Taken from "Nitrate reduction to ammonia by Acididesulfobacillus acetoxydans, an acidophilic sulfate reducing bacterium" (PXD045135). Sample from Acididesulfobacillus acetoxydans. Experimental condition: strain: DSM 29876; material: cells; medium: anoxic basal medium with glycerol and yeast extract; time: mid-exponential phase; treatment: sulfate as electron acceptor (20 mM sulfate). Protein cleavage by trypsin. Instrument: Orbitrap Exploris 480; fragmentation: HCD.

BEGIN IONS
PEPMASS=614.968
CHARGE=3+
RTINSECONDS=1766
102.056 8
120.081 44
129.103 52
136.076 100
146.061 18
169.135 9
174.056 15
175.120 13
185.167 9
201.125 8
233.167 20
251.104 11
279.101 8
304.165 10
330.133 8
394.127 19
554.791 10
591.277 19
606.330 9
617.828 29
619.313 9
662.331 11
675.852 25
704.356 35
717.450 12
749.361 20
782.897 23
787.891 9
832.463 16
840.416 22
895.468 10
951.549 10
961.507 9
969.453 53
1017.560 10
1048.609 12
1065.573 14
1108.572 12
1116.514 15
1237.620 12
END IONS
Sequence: YDDVLEFEKLSAEER
Reliability: very high
Molecular formula: C81H123N19O30; Intensity explained: 56%; Protein match: 4Fe-4S ferredoxin-type, iron-sulphur binding domain protein (DEACI_4125, A0A8S0WIF5); Precursor neutral mass: 1841.882 Da
Peak annotations:
102.056 → imm(E)
120.081 → imm(F)
136.076 → imm(Y)
175.120 → y1
201.125 → int(LS)
251.104 → a2
279.101 → b2
304.165 → y2
330.133 → int(DDV)
394.127 → b3
554.791 → y9++
591.277 → y5
619.313 → y10++
675.852 → y11++
704.356 → y6
782.897 → y13++
832.463 → y7
840.416 → y14++
961.507 → y8
1108.572 → y9
1237.620 → y10